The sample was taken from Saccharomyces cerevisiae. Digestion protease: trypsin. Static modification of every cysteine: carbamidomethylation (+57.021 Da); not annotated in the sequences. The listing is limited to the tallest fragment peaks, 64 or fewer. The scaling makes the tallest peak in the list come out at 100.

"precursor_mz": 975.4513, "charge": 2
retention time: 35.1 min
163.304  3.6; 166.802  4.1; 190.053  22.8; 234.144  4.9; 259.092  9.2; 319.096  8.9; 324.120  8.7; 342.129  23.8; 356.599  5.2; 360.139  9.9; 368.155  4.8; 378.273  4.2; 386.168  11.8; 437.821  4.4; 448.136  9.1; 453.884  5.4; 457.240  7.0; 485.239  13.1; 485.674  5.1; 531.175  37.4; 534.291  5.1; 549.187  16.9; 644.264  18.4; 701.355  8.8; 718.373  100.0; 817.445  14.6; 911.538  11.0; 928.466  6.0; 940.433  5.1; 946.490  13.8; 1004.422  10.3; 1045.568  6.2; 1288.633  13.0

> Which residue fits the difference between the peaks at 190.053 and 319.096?
Between the peaks lies a gap of 129.043, matching glutamate (E), for which the residue mass is 129.043.

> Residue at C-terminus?
Lysine, K.

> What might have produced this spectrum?
  [+42.0106]-M[+15.9949]EETIENVEVPSSNVSK [very high]

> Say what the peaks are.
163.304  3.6 [none]; 166.802  4.1 [none]; 190.053  22.8 [b(1)+]; 234.144  4.9 [y(2)+]; 259.092  9.2 [int. EE]; 319.096  8.9 [b(2)+]; 324.120  8.7 [none]; 342.129  23.8 [int. EET-H2O]; 356.599  5.2 [none]; 360.139  9.9 [int. EET]; 368.155  4.8 [none]; 378.273  4.2 [none]; 386.168  11.8 [int. PSSN]; 437.821  4.4 [none]; 448.136  9.1 [b(3)+]; 453.884  5.4 [none]; 457.240  7.0 [none]; 485.239  13.1 [none]; 485.674  5.1 [none]; 531.175  37.4 [b(4)-H2O+]; 534.291  5.1 [y(5)+]; 549.187  16.9 [b(4)+]; 644.264  18.4 [b(5)-H2O+]; 701.355  8.8 [y(13)++]; 718.373  100.0 [y(7)+]; 817.445  14.6 [y(8)+]; 911.538  11.0 [none]; 928.466  6.0 [y(9)-H2O+]; 940.433  5.1 [none]; 946.490  13.8 [y(9)+]; 1004.422  10.3 [b(8)+]; 1045.568  6.2 [y(10)+]; 1288.633  13.0 [y(12)+]

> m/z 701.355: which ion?
It is y(13)++ at m/z 701.355: the last 13 residues (IENVEVPSSNVSK), charge 2+.

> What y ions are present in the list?
y2, y5, y7, y8, y9, y10, y12 and y13.

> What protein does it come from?
Nucleolar protein 4 (NOP4, P37838), residues 1 to 17.